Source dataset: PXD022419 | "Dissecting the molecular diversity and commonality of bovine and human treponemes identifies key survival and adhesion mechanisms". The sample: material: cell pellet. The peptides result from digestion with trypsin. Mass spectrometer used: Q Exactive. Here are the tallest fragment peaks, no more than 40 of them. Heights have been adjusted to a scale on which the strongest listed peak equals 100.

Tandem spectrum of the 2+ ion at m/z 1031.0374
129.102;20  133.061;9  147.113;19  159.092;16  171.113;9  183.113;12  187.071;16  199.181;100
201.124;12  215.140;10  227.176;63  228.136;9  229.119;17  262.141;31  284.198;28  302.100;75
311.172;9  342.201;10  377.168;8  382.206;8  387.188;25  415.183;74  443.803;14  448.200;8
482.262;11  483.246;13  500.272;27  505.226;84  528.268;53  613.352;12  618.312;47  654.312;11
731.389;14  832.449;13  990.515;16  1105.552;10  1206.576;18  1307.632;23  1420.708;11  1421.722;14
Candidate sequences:
1. LIGEDIITTDGTTLLGADDK 0.99
Modified residues: none
Molecular formula: C88H149N21O35
Calculated mass: 2060.0525 Da
Backbone bonds with an ion: 16 of 19
Residues the ladder does not order: E4-D5, G11-T12
What each peak is:
m/z 129.102: y1-H2O+
m/z 147.113: y1+
m/z 171.113: internal IG
m/z 187.071: internal GE
m/z 199.181: a2+
m/z 201.124: internal DI-CO
m/z 215.140: internal IT
m/z 227.176: b2+
m/z 229.119: internal DI
m/z 262.141: y2+
m/z 284.198: b3+
m/z 302.100: internal GED
m/z 342.201: internal DII
m/z 377.168: y3+
m/z 415.183: internal IGED
m/z 448.200: y4+
m/z 500.272: a5+
m/z 505.226: y5+
m/z 528.268: b5+
m/z 618.312: y6+
m/z 654.312: y13++
m/z 731.389: y7+
m/z 832.449: y8+
m/z 990.515: y10+
m/z 1105.552: y11+
m/z 1206.576: y12+
m/z 1307.632: y13+
m/z 1420.708: y14+
m/z 1421.722: y14+ iso1